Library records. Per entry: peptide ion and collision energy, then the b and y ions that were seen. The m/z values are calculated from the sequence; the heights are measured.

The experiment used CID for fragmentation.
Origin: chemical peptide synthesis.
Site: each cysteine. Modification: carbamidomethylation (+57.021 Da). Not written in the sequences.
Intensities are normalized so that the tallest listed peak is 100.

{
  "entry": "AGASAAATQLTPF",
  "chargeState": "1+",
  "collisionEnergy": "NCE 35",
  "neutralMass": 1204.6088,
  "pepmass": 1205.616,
  "peak_list": [[500.246, 1, "b7"], [601.294, 3, "b8"], [605.329, 1, "y5"], [706.377, 3, "y6"], [729.353, 9, "b9"], [842.437, 26, "b10"], [943.484, 100, "b11"], [1040.537, 4, "b12"]]
}

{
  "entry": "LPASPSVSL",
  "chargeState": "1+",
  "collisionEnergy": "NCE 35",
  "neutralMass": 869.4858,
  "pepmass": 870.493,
  "peak_list": [[282.181, 2, "b3"], [318.202, 3, "y3"], [369.213, 13, "b4"], [405.234, 3, "y4"], [466.266, 14, "b5"], [502.287, 100, "y5"], [553.298, 12, "b6"], [589.319, 33, "y6"], [652.366, 83, "b7"], [660.356, 2, "y7"], [739.398, 34, "b8"], [757.409, 43, "y8"]]
}

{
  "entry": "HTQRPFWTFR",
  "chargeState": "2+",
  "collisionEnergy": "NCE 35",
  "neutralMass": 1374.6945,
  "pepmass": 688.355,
  "peak_list": [[239.114, 11, "b2"], [322.187, 11, "y2"], [423.235, 11, "y3"], [505.272, 22, "y7++"], [523.274, 33, "b4"], [527.765, 17, "b8++"], [569.301, 22, "y8++"], [601.299, 22, "b9++"], [609.314, 11, "y4"], [620.326, 28, "b5"], [767.395, 6, "b6"], [853.436, 100, "y6"], [953.474, 11, "b7"], [1054.522, 6, "b8"], [1201.590, 44, "b9"]]
}